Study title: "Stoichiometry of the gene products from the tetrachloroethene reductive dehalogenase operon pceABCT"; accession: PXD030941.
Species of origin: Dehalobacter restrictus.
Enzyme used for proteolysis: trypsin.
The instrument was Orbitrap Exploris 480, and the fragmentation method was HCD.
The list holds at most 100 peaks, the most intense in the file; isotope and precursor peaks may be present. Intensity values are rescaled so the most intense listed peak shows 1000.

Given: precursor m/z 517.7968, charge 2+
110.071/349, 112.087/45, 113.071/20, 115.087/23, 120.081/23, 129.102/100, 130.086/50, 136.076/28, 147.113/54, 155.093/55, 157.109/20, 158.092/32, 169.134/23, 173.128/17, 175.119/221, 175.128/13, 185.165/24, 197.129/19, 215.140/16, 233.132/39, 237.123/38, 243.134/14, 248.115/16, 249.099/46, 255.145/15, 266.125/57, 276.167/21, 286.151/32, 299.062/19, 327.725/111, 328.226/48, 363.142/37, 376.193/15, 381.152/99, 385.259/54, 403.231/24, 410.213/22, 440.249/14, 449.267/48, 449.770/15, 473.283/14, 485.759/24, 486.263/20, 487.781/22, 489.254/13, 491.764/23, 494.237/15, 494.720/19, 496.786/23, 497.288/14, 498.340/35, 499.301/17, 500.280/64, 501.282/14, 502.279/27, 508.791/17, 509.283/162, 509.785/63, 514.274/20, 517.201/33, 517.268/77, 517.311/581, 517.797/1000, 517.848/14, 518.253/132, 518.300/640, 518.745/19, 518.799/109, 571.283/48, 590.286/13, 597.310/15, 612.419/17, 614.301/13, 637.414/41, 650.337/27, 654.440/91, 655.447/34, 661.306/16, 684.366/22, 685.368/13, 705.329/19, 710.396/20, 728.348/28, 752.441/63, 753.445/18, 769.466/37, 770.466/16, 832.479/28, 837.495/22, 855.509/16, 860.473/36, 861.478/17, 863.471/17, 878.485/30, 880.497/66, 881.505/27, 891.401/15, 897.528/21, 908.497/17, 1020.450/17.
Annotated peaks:
- y1, 175.12
- y3, 385.26
- y5, 654.44
- y5++, 327.73
- y6, 769.47
- y7, 897.53
- y7++, 449.27
- b2, 266.13
- b3, 381.15
- b4, 494.24
- b5, 650.34
- b7, 860.47
- y1-H2O, 157.11
- y1-NH3, 158.09
- y5-NH3, 637.41
- y6-NH3, 752.44
- y7-NH3, 880.50
- b2-H2O, 248.12
- b2-NH3, 249.10
- b3-H2O, 363.14
- a7, 832.48
- precursor-H2O++, 508.79
- precursor-NH3++, 509.28
- precursor++, 517.80
- H immonium, 110.07
- R-NH3 immonium, 112.09
- y5++ isotope, 328.23
- y7++ isotope, 449.77
- precursor-NH3++ isotope, 509.79
- precursor++ isotope, 518.30
- precursor++ 2nd isotope, 518.80
- y5 isotope, 655.45
- y6-NH3 isotope, 753.45
- y6 isotope, 770.47
- b7 isotope, 861.48
- y7-NH3 isotope, 881.51
Proposed peptide: HQDIRPLR [secure, 99%]
Modifications: none
Error: +0.9 ppm
Explained intensity: 62%
Cleavages seen: 6 of 7
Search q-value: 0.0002
Taxon: Dehalobacter restrictus
Measured neutral mass: 1033.579 Da
Peptide ends: one end was not made by the enzyme